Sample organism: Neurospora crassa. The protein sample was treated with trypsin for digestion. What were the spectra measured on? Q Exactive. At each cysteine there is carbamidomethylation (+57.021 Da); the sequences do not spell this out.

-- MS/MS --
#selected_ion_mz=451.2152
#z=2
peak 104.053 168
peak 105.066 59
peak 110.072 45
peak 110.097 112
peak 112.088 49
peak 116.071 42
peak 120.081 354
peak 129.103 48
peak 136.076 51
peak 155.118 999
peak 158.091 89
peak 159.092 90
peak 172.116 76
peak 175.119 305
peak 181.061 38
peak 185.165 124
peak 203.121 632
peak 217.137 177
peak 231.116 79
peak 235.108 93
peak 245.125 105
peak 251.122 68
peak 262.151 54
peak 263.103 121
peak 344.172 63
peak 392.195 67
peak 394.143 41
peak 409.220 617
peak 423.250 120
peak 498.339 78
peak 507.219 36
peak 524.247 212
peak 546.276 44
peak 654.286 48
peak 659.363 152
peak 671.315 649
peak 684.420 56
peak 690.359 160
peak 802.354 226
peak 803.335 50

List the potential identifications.
VMFDFSR [0.99]

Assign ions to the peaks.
[(104.05, "imm(M)"), (112.09, "imm(R-NH3)"), (120.08, "imm(F)"), (158.09, "y1-NH3"), (175.12, "y1"), (203.12, "a2"), (231.12, "b2"), (235.11, "internal FS"), (245.13, "y2-NH3"), (262.15, "y2"), (263.10, "internal FD"), (392.20, "y3-NH3"), (394.14, "internal MFD"), (409.22, "y3"), (507.22, "y4-NH3"), (524.25, "y4"), (654.29, "y5-NH3"), (671.32, "y5"), (802.35, "y6")]

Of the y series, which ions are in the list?
y1, y2, y3, y4, y5 and y6.

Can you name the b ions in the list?
b2.